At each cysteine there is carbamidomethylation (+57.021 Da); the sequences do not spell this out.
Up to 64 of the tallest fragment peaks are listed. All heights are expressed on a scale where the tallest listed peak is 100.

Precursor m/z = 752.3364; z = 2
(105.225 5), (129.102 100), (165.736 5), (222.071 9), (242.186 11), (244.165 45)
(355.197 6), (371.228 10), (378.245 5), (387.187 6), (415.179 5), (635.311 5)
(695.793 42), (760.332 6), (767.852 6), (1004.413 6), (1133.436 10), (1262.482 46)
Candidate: IKEEDEEEEEPK (confidence 0.95)
PTMs: none
Chemical formula: C62H98N14O29
Calculated monoisotopic mass: 1502.6624 Da
Precursor error: -2.8 ppm
Organism: Psylliodes chrysocephalus
Order taken from the database: E4-E6, P11-K12
Peak annotations: 129.102 [y1-H2O], 242.186 [b2], 244.165 [y2], 355.197 [y3-H2O], 371.228 [b3], 387.187 [internal KEE], 695.793 [y11++], 760.332 [y6], 1133.436 [y9], 1262.482 [y10]

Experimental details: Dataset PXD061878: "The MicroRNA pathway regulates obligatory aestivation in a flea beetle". The sample was sourced from Psylliodes chrysocephalus. Whole bodies of four females pooled, urea/thiourea extraction, chloroform/methanol precipitation, trypsin digestion in RapiGest, C18 StageTip cleanup; nano-LC reversed phase on Q Exactive HF, data-dependent top-10 HCD, label-free quantification in MaxQuant. Recorded for this sample: material: whole body, adult females (pool of 4). The proteins had been digested by trypsin. Acquired with HCD fragmentation.